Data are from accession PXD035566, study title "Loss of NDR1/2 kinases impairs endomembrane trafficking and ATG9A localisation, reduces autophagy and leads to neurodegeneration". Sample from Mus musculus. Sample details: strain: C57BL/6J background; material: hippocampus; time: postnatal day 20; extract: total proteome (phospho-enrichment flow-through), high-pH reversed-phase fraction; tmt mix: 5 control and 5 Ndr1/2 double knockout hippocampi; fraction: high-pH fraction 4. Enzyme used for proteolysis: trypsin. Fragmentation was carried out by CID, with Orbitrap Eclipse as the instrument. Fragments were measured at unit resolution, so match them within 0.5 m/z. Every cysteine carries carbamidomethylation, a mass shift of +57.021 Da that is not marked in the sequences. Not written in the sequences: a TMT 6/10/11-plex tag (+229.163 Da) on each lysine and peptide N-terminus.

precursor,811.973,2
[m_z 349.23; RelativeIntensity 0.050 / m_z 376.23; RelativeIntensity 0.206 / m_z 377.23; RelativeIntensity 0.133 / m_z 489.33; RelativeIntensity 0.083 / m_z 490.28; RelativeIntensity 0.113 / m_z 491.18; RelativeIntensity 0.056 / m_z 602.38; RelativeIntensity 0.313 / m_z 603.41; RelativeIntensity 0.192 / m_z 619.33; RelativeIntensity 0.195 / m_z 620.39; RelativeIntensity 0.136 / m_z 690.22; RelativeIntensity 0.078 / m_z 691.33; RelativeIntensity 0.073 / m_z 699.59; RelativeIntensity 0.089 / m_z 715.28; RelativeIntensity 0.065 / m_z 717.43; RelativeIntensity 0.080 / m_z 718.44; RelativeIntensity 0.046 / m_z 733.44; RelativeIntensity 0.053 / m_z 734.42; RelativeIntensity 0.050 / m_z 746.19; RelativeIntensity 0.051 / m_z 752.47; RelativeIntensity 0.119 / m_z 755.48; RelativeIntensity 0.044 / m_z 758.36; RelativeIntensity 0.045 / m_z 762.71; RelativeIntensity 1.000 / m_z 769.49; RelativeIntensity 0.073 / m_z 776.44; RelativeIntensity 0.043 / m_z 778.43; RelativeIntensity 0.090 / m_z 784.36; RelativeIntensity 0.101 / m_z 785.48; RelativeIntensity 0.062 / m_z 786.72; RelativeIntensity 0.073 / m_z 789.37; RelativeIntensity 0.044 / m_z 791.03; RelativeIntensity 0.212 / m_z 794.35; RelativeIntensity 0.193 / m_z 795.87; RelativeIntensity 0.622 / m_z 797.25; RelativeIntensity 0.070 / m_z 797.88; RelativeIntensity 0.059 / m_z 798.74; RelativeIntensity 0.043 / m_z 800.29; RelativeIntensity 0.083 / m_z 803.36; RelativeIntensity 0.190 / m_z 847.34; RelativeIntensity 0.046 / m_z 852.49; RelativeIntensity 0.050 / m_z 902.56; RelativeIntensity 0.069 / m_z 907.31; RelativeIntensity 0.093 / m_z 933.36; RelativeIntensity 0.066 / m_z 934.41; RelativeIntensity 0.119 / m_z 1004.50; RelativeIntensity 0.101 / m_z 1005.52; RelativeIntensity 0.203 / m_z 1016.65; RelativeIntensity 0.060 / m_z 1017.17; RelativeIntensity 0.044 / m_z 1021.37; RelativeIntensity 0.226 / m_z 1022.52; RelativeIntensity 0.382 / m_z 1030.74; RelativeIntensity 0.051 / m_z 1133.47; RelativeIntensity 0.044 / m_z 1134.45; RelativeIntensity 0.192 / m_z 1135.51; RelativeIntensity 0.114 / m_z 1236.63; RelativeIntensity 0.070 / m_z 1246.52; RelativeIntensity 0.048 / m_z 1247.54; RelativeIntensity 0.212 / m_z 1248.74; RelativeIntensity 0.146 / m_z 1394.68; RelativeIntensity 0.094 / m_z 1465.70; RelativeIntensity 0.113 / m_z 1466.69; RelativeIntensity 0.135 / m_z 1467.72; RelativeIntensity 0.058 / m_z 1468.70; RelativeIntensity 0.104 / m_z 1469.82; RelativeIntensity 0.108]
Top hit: FLQ(deam)ASEDLLK 85%
Modifications: deamidation on Q3
Calculated monoisotopic mass: 1621.9333 Da
Bond coverage: 8 of 9
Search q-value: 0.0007
Fragment ions:
349.23 → a1
376.23 → y1
377.23 → b1
489.33 → y2
490.28 → b2
602.38 → y3
619.33 → b3
690.22 → b4
717.43 → y4
718.44 → y4 isotope
933.36 → y6
1004.50 → y7
1021.37 → b7
1133.47 → y8
1134.45 → b8
1135.51 → b8 isotope
1246.52 → y9
1247.54 → b9
1248.74 → b9 isotope